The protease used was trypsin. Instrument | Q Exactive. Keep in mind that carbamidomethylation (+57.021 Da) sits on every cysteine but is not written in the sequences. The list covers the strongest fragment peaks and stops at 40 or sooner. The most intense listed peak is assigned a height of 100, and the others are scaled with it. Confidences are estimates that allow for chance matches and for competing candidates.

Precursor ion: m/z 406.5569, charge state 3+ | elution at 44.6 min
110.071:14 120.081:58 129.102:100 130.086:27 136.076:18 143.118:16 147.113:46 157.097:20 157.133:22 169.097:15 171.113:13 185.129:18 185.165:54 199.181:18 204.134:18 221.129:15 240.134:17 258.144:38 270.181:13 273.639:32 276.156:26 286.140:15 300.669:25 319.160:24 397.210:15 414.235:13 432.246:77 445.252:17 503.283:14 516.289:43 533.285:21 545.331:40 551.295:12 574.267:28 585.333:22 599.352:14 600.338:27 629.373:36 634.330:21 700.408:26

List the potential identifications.
CKDGIVLGVEK
Confidence: 99%

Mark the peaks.
129.102 y1-H2O, 130.086 y1-NH3, 147.113 y1, 258.144 y2-H2O, 270.181 int GIV, 276.156 y2, 286.140 int DGI, 414.235 y4-H2O, 432.246 y4, 545.331 y5, 574.267 b5

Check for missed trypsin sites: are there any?
missed=1; after K2.

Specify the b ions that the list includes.
b5.

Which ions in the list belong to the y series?
y1, y2, y4 and y5.